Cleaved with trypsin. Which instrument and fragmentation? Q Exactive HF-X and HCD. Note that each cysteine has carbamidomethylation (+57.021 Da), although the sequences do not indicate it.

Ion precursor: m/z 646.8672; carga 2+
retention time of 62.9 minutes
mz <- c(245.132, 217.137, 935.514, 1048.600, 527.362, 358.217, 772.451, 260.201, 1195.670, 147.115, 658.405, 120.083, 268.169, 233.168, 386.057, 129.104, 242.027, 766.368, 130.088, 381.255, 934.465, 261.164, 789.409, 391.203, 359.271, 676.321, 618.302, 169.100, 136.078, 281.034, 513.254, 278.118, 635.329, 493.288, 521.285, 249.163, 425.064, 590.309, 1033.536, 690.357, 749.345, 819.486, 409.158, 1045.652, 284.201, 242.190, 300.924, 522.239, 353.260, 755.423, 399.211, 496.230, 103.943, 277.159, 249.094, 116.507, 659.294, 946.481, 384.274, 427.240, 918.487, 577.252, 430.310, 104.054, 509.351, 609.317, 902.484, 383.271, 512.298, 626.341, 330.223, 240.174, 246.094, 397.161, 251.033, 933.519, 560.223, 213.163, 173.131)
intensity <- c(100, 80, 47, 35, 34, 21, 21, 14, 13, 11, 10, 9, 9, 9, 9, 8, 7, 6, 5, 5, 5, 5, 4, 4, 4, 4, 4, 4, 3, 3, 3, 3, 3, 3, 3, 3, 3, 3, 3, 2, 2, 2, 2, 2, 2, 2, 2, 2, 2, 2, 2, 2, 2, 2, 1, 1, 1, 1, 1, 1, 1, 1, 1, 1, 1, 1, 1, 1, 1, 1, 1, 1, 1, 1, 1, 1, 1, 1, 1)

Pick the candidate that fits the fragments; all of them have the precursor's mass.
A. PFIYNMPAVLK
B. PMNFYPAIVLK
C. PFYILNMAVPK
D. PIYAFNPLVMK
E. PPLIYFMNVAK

A fits best.

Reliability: high
Ions assigned: 147.115 y1; 260.201 y2; 359.271 y3; 430.310 y4; 527.362 y5; 658.405 y6; 772.451 y7; 935.514 y8; 1048.600 y9; 1195.670 y10; 245.132 b2; 358.217 b3; 521.285 b4; 635.329 b5; 766.368 b6; 934.465 b8; 1033.536 b9; 129.104 y1-H2O; 130.088 y1-NH3; 242.190 y2-H2O; 755.423 y7-NH3; 918.487 y8-NH3; 618.302 b5-NH3; 749.345 b6-NH3; 217.137 a2; 330.223 a3; 493.288 a4; 169.100 internal-PA; 213.163 internal-VL; 233.168 internal-FI-CO; 246.094 internal-NM; 249.163 internal-IY-CO; 261.164 internal-FI; 268.169 internal-PAV; 277.159 internal-IY; 278.118 internal-YN; 284.201 internal-AVL; 381.255 internal-PAVL; 391.203 internal-IYN; 399.211 internal-MPAV; 409.158 internal-YNM; 104.054 immonium M; 120.083 immonium F; 136.078 immonium Y